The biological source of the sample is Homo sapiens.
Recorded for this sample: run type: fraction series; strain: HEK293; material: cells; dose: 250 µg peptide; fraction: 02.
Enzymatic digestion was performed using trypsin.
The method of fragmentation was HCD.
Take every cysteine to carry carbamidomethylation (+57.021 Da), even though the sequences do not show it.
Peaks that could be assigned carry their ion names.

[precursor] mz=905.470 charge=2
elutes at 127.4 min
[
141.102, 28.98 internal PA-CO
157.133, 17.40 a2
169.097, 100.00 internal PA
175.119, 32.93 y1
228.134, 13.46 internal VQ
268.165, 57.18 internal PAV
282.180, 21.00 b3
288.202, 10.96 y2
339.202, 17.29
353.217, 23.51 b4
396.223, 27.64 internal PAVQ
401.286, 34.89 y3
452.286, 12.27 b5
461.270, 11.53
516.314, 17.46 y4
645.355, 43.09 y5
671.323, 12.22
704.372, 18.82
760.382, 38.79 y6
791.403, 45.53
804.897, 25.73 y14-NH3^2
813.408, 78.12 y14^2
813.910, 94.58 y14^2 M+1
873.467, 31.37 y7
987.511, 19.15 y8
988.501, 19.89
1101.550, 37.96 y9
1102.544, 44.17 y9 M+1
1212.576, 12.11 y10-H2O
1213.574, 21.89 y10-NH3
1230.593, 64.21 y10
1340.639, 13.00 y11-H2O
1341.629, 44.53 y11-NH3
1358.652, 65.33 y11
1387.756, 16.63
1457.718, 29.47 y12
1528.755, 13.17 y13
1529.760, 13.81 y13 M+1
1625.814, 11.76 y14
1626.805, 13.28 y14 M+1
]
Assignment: ALPAVQQ(deam)NNLDEDLIR - tentative; ALPAVQQN(deam)NLDEDLIR - tentative; ALPAVQQNN(deam)LDEDLIR - doubtful
The doubt is over which residue is modified.
From protein: Ubiquitin-like modifier-activating enzyme 1 (UBA1, P22314)
Position in protein: 369-384
Species: Homo sapiens